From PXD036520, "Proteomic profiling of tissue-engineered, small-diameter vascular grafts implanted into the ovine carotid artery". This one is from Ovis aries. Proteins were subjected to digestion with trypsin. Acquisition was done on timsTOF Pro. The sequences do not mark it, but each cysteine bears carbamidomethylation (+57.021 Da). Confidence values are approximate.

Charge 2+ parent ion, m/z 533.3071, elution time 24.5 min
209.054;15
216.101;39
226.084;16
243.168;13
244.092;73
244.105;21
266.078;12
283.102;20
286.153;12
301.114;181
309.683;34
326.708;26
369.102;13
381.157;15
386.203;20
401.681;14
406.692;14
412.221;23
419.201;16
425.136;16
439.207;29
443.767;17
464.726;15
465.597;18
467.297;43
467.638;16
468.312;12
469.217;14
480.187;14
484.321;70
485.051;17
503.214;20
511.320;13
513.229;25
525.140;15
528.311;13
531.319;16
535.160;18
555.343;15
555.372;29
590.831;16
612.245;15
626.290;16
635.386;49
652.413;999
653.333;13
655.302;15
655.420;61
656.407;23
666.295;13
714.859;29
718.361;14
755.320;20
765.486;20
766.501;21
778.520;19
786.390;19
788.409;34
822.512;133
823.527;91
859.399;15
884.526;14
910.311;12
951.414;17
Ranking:
- NEGLPAPIVR (prob. 99%)
Modifications: none
Monoisotopic mass: 1064.5978 Da
Error: +1.7 ppm
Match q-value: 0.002
Neutral mass: 1064.600 Da
Peptide ends: one end was not made by the enzyme
Fragment ions: 216.10 -> a2; 226.08 -> b2-H2O; 244.09 -> b2; 283.10 -> b3-H2O; 301.11 -> b3; 326.71 -> y6^2; 467.30 -> y4-NH3; 484.32 -> y4; 555.37 -> y5; 635.39 -> y6-NH3; 652.41 -> y6; 765.49 -> y7; 822.51 -> y8